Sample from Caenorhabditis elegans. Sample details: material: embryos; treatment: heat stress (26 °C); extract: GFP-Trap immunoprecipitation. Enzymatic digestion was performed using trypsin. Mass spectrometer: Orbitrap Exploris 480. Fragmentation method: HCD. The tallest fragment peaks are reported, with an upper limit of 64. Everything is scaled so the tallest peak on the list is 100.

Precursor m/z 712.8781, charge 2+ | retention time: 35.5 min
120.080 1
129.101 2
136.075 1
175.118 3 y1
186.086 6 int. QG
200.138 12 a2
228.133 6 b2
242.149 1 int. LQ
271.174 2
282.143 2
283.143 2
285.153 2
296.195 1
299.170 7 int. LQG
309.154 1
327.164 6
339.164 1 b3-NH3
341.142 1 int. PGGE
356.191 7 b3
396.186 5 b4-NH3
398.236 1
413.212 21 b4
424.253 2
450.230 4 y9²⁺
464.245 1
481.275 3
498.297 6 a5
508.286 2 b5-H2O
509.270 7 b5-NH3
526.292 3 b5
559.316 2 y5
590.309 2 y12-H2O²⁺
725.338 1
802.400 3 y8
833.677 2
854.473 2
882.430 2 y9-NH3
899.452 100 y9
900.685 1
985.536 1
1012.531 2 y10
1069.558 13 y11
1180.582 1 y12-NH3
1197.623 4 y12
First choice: NLQGIPGGEAALER
How sure: very strong, 99%
Alternative assignments: -
Elemental formula: C60H101N19O21 | Calculated mass: 1423.7419 Da | Bonds covered: 7 of 13 | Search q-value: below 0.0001 | Measured neutral mass: 1423.742 Da